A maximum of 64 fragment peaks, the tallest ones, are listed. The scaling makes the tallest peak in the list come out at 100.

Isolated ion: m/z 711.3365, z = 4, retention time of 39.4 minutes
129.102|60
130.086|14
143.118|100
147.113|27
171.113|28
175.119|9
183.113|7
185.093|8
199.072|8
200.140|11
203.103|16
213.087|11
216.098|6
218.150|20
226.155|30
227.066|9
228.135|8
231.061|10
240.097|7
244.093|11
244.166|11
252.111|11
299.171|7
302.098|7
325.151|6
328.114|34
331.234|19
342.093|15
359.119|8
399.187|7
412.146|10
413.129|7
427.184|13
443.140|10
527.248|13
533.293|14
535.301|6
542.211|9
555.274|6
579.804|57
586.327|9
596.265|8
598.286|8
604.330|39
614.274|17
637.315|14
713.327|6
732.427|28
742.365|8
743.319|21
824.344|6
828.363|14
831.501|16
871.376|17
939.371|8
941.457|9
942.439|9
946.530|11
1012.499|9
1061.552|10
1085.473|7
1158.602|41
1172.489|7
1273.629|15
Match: AVQDDAPKADDSEQVDPDDVKASDLAK (confidence 99%)
Mods: none
Elemental formula: C117H188N32O50
Monoisotopic mass: 2841.3152 Da
Matched intensity: 70%
Protein match: Hsp90 chaperone protein kinase-targeting subunit (CNMCM8927_002196, A0AAN5YGD4)
Measured neutral mass: 2841.317 Da
Residues the ladder does not order: A1-V2, D4-V15, S23-D24
Fragment annotation:
- y1-H2O, 129.102
- y1-NH3, 130.086
- a2, 143.118
- y1, 147.113
- b2, 171.113
- internal-DP-CO, 185.093
- y2-H2O, 200.140
- internal-DP, 213.087
- internal-QD-CO, 216.098
- y2, 218.150
- internal-PK, 226.155
- internal-VQ, 228.135
- internal-DD, 231.061
- internal-QD, 244.093
- b3, 299.171
- internal-DDA, 302.098
- internal-DPD, 328.114
- y3, 331.234
- internal-QDD, 359.119
- internal-VDPD, 427.184
- internal-DPDD, 443.140
- internal-PKADD, 527.248
- y5, 533.293
- internal-PDDVK, 555.274
- y11++, 579.804
- y6, 604.330
- y12++, 637.315
- y7, 732.427
- y14-NH3++, 742.365
- y8, 831.501
- y10, 1061.552
- y11, 1158.602
- y12, 1273.629

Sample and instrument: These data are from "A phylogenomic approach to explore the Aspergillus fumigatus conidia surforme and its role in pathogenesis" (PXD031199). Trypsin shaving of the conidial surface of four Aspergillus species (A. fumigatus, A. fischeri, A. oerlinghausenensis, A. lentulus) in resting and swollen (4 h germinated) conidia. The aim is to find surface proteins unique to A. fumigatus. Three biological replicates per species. The peptides result from digestion with trypsin. Instrument: Q Exactive HF.